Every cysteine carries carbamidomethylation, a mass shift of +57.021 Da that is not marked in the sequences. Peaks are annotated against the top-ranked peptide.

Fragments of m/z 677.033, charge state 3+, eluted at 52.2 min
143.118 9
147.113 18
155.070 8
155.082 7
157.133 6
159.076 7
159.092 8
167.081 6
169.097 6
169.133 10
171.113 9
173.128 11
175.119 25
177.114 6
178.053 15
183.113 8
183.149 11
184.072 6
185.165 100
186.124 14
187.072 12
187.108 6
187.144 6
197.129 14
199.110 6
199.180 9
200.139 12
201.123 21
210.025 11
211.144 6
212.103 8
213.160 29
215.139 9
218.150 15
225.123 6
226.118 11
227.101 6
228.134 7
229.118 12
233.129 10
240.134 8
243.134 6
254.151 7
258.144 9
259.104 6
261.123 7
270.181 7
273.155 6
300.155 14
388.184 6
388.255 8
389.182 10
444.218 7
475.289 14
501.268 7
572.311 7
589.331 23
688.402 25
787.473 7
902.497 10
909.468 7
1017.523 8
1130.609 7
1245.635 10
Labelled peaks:
- 147.113: y1 +K
- 218.150: y2 +A
- 388.255: y4 +GL
- 475.289: y5 +S
- 589.331: y6 +N
- 688.402: y7 +V
- 787.473: y8 +V
- 902.497: y9 +D
- 1017.523: y10 +D
- 1130.609: y11 +L
- 1245.635: y12 +D
- 213.160: b2 +VI
- 270.181: b3 +G
- 200.139: y2-H2O
- 201.123: y2-NH3
- 572.311: y6-NH3
- 185.165: a2
- 143.118: int. IG-CO
- 159.076: int. GE-CO
- 171.113: int. IG
- 186.124: int. GK
- 187.072: int. GE
- 215.139: int. EL-CO
- 225.123: int. EL-H2O
- 229.118: int. DL
- 240.134: int. LSG-H2O
- 243.134: int. EL
- 258.144: int. LSG
- 259.104: int. NSG
- 273.155: int. SGK
- 300.155: int. IGE
- 388.184: int. SGKD
Assignment: VIGELSGKDLDDVVNSGLAK
Assignment confidence: 99%
Other contenders: nothing close
Calculated mass: 2028.0739 Da; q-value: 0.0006; Precursor neutral mass: 2028.077 Da; Order not shown by the fragments: V1-I2, E4-K8, G17-L18

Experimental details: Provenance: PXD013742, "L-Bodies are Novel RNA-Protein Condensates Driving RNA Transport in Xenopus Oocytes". Sample organism: Xenopus laevis. Recorded for this sample: material: oocyte lysate, cross-linked, size-exclusion void-volume fractions; time: stage II oocyte. Digestion: trypsin. Source instrument: Q Exactive.